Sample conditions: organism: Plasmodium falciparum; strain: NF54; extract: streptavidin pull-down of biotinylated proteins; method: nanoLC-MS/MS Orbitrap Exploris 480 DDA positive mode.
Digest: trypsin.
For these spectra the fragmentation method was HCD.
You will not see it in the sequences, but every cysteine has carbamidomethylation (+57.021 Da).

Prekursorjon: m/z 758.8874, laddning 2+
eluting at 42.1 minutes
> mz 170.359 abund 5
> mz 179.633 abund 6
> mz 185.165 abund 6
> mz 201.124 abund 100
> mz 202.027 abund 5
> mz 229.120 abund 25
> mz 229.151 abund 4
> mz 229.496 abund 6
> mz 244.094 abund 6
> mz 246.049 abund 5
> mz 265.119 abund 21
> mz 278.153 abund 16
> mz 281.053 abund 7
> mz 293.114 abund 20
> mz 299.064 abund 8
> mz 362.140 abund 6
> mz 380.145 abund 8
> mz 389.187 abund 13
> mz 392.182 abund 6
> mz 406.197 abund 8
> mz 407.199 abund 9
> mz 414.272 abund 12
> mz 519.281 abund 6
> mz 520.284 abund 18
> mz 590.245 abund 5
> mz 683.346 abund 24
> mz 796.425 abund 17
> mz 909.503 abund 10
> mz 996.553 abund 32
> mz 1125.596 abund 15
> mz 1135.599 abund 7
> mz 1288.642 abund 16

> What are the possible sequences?
DIYESLLYLEMK
Estimated probability: 0.99

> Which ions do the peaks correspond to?
278.153 -> y2; 407.199 -> y3; 520.284 -> y4; 683.346 -> y5; 796.425 -> y6; 909.503 -> y7; 996.553 -> y8; 1125.596 -> y9; 1288.642 -> y10; 229.120 -> b2; 392.182 -> b3; 389.187 -> y3-H2O; 590.245 -> b5-H2O; 201.124 -> a2; 265.119 -> internal-YE-CO; 293.114 -> internal-YE; 380.145 -> internal-YES; 406.197 -> internal-IYE; 519.281 -> internal-LYLE

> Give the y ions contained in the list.
y2, y3, y4, y5, y6, y7, y8, y9 and y10.

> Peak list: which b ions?
b2 and b3.

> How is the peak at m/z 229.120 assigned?
m/z 229.120: b2, the first 2 residues (DI), charge 1+.

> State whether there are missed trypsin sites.
Zero.